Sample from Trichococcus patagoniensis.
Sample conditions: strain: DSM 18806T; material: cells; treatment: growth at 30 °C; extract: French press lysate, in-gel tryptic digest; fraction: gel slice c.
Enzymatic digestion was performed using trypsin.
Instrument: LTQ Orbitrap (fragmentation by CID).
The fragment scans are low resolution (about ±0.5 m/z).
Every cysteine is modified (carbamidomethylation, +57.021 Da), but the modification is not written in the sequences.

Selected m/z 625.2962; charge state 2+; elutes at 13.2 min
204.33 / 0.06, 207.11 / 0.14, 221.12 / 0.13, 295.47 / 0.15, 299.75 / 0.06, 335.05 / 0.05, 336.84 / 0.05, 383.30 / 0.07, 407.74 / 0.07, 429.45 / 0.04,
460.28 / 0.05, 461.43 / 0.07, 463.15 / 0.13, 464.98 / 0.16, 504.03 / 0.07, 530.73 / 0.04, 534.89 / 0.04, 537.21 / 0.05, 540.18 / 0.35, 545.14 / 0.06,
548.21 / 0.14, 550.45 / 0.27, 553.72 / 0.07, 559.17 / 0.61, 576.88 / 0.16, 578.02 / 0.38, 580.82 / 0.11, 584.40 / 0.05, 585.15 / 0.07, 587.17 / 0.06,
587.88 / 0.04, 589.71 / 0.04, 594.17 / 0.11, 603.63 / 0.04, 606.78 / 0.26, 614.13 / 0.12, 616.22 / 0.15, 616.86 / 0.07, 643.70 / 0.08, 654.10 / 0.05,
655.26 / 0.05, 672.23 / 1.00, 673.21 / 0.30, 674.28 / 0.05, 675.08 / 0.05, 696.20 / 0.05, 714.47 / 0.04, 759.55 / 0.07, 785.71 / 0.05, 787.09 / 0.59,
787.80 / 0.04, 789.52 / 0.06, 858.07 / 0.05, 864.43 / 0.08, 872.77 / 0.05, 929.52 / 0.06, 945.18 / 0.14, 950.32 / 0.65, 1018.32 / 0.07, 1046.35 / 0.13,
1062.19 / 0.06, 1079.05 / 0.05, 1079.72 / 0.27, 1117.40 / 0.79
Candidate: AVEYDPNRTAN
Confidence: 0.99
Molecular formula: C52H80N16O20
Monoisotopic mass: 1248.5735 Da
Precursor mass error: +3.5 ppm
Intensity explained: 57%
Protein match: Large ribosomal subunit protein uL2 (rplB, A0A2T5IPC1)
Location: 80-90
Observed mass: 1248.578 Da
Residues whose order the peaks leave open: N7-R8
Ion assignments:
b4 463.15
y9^2 540.18
b10^2 559.17
b5 578.02
y10-H2O^2 580.82
y10^2 589.71
prec-H2O^2 616.22
y6 672.23
y6 M+1 673.21
b6 675.08
y7 787.09
b8 945.18
y8 950.32
b9 1046.35
b10 1117.40